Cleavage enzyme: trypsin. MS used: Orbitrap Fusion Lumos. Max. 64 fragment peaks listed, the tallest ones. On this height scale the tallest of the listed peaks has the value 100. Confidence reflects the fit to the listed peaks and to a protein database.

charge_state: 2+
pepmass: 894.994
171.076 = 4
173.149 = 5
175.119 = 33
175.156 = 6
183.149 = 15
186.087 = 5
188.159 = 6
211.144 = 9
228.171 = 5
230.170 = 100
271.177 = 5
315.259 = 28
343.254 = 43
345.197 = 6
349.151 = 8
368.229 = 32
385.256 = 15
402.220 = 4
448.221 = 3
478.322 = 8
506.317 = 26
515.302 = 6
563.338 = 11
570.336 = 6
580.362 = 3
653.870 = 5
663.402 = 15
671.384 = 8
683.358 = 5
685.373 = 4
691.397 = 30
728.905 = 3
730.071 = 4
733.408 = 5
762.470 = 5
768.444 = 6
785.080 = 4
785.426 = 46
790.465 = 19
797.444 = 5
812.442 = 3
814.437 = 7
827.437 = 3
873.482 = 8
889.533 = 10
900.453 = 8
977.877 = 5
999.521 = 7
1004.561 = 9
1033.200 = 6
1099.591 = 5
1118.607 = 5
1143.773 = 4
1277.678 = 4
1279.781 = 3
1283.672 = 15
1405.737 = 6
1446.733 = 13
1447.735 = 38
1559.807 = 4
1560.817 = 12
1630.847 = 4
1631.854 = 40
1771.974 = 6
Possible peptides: {"[+229.1629]-LYGQVVDNTGQPIR": "99%"}
Modifications: a TMT 6/10/11-plex tag on the N-terminus
Molecular formula: C76[13C]4H130N21[15N]O24
Theoretical neutral mass: 1787.9733 Da
Backbone bonds with an ion: 11 of 13
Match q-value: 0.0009
Stretches of unproven order: G10-Q11, P12-I13
Fragment annotation: 175.119 = y1 | 385.256 = y3 | 570.336 = y5 | 671.384 = y6 | 785.426 = y7 | 900.453 = y8 | 999.521 = y9 | 1283.672 = y12 | 1446.733 = y13 | 343.254 = b1 | 506.317 = b2 | 563.338 = b3 | 691.397 = b4 | 790.465 = b5 | 889.533 = b6 | 1004.561 = b7 | 1118.607 = b8 | 271.177 = y2-17 | 368.229 = y3-17 | 315.259 = a1 | 478.322 = a2 | 663.402 = a4 | 762.470 = a5 | 183.149 = int. PI-28 | 186.087 = int. GQ | 211.144 = int. PI | 349.151 = int. YGQ | 448.221 = int. YGQV | 230.170 = intact tag